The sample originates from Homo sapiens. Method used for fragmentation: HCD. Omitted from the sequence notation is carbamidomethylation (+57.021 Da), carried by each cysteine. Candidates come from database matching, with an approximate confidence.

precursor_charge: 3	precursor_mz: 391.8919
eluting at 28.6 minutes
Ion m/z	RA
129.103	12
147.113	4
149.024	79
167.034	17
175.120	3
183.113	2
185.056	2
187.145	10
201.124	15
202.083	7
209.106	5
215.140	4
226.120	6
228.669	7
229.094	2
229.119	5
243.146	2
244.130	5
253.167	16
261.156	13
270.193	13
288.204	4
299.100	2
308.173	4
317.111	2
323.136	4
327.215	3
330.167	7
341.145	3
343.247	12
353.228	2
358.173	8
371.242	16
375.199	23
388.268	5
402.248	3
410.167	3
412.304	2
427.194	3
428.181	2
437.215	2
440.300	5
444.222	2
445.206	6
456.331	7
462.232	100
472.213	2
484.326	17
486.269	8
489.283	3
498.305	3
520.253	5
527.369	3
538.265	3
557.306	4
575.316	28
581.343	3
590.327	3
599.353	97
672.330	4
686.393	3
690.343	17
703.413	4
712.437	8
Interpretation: LRTIDLSNNK
Estimated confidence: confident
Close rivals: none close
Molecular formula: C49H88N16O17 | Mass error: +2.2 ppm | Explained intensity: 71% | Species: Homo sapiens | Residues whose order the peaks leave open: L1-R2
Ions assigned:
147.113 y1
261.156 y2
375.199 y3
462.232 y4
575.316 y5
690.343 y6
270.193 b2
371.242 b3
484.326 b4
599.353 b5
712.437 b6
129.103 y1-H2O
243.146 y2-H2O
244.130 y2-NH3
358.173 y3-NH3
444.222 y4-H2O
445.206 y4-NH3
557.306 y5-H2O
672.330 y6-H2O
253.167 b2-NH3
353.228 b3-H2O
581.343 b5-H2O
343.247 a3
456.331 a4
183.113 internal LS-H2O
187.145 internal TI-CO
201.124 internal LS
202.083 internal SN
215.140 internal TI
229.094 internal NN
229.119 internal ID
330.167 internal TID
486.269 internal RTID